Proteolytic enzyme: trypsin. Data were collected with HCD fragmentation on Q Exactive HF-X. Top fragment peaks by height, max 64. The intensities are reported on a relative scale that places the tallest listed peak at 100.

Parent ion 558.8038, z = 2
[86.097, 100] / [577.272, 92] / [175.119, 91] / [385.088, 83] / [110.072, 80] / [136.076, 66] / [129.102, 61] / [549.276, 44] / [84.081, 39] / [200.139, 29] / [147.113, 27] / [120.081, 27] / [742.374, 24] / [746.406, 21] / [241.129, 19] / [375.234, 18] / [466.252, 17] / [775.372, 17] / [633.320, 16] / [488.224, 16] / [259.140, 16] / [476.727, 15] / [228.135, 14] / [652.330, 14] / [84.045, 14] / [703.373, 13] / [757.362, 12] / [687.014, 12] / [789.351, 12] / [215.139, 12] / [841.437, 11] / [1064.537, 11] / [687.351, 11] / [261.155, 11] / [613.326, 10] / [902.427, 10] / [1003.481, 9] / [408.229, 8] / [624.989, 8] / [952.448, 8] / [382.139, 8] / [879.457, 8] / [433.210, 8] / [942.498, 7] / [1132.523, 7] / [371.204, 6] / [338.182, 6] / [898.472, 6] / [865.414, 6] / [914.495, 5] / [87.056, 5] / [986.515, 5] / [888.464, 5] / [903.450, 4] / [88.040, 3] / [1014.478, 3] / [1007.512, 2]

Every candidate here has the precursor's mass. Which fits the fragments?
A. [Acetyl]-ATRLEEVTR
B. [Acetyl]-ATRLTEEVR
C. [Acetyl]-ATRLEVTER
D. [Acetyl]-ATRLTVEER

Best fit: A

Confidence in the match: firm
Ions assigned:
86.097  Imm-L/I
175.119  y1
742.374  b6
746.406  y6
375.234  y3
633.320  y5
259.140  y2-NH3
84.045  Imm-E-H2O
841.437  b7
613.326  b5
942.498  b8
371.204  b3
914.495  a8